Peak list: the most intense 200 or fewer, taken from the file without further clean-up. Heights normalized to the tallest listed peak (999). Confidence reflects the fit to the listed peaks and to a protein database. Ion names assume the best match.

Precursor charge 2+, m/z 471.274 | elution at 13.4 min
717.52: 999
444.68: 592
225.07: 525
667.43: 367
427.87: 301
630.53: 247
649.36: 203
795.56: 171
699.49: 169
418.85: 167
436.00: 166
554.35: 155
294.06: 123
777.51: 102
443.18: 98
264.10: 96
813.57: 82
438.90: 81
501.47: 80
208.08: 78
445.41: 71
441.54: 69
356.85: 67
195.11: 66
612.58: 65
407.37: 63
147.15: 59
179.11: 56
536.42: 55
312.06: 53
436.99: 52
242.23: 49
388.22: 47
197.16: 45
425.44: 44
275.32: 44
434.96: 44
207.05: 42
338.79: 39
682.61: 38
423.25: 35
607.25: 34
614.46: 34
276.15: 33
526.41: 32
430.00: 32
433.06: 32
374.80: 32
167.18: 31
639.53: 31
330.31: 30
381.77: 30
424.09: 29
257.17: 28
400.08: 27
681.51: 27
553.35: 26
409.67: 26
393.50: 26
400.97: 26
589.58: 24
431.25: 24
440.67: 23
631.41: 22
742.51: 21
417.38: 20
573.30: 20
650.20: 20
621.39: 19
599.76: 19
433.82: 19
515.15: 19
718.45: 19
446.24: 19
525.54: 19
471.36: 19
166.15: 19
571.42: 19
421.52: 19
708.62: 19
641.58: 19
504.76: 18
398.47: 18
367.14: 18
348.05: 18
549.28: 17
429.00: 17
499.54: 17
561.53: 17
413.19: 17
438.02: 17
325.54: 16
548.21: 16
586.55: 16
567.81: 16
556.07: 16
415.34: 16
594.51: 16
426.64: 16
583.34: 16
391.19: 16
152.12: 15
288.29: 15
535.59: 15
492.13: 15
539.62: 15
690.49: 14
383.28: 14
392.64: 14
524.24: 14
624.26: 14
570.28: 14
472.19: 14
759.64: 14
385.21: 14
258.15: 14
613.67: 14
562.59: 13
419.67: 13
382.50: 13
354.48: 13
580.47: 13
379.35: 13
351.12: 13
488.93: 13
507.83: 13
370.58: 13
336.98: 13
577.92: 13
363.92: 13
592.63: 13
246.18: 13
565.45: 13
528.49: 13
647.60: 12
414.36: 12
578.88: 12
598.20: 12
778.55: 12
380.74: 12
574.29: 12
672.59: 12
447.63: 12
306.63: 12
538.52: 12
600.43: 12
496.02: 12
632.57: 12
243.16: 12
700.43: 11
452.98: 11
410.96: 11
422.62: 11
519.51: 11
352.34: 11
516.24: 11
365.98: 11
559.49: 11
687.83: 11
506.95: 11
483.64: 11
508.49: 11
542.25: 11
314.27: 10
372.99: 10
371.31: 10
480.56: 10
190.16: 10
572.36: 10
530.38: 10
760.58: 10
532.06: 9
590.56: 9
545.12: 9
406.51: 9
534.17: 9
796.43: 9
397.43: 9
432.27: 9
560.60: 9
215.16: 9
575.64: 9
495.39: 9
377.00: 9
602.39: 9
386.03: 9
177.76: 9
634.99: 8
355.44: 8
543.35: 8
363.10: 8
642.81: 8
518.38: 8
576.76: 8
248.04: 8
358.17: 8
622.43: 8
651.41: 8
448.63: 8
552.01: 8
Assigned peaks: 147.15 is y1 | 275.32 is y2 | 501.47 is y4 | 630.53 is y5 | 717.52 is y6 | 427.87 is y7(2+) | 225.07 is b2 | 554.35 is b5 | 667.43 is b6 | 795.56 is b7 | 612.58 is y5-18 | 699.49 is y6-18 | 418.85 is y7-18(2+) | 294.06 is b3-18 | 423.25 is b4-18 | 536.42 is b5-18 | 649.36 is b6-18 | 777.51 is b7-18 | 197.16 is a2 | 613.67 is y5-18 isotope | 631.41 is y5 isotope | 650.20 is b6-18 isotope | 700.43 is y6-18 isotope | 718.45 is y6 isotope | 778.55 is b7-18 isotope | 796.43 is b7 isotope
Ranked matches: {"SHSELLKK": "strong, 85%", "SHSELIKK": "very weak, 15%"}
Mods: none
Monoisotopic mass: 940.5342 Da
Matched intensity: 48%
Bonds covered: 7 of 7
Measured neutral mass: 940.533 Da

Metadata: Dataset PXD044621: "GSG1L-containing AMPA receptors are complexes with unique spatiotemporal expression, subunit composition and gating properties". The sample originates from Rattus norvegicus. Protein cleavage by trypsin. The experiment used LTQ Orbitrap Elite as its mass spectrometer. Expect fragment mass errors of up to 0.5 m/z.